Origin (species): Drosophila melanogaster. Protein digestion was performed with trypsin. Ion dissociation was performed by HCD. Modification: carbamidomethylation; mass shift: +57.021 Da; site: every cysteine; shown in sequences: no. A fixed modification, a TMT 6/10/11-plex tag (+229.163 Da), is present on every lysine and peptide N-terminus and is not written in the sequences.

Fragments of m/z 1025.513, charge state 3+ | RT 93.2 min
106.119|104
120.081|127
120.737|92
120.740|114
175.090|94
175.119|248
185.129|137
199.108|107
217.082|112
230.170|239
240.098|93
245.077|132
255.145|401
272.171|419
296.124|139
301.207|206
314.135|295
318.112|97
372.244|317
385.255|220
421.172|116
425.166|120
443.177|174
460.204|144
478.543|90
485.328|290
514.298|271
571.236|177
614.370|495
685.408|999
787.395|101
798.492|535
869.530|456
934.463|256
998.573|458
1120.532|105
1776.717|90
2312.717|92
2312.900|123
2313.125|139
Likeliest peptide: AAIEALAEPTDEQLAAMADFGTDELPR (prob. 0.99)
Modified residues: only the fixed ones; Elemental formula: C130[13C]4H213N32[15N]O47S; Matched intensity: 86%; Bond coverage: 15 of 26; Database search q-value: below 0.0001; From protein: Protein asunder (Asun, Q9VEX5); Residues: 138-164; Protein's organism: Drosophila melanogaster; Observed mass: 3073.517 Da; Stretches of unproven order: P9-M17, A18-D19, G21-D23
Identified fragments: b5 = 685.408, b6 = 798.492, b4 = 614.370, b8 = 998.573, b7 = 869.530, y2 = 272.171, y2-NH3 = 255.145, b2 = 372.244, internal PTD = 314.135, b3 = 485.328, y4 = 514.298, y8 = 934.463, y1 = 175.119, cleaved tag = 230.170, y3 = 385.255, b1 = 301.207, internal PTDEQ = 571.236, internal EPTD = 443.177, internal PTD-H2O = 296.124, internal AI = 185.129, internal DE = 245.077, imm(F) = 120.081, internal DFGT = 421.172, internal TD = 217.082, internal PT = 199.108, y10 = 1120.532, y7 = 787.395, internal MAD = 318.112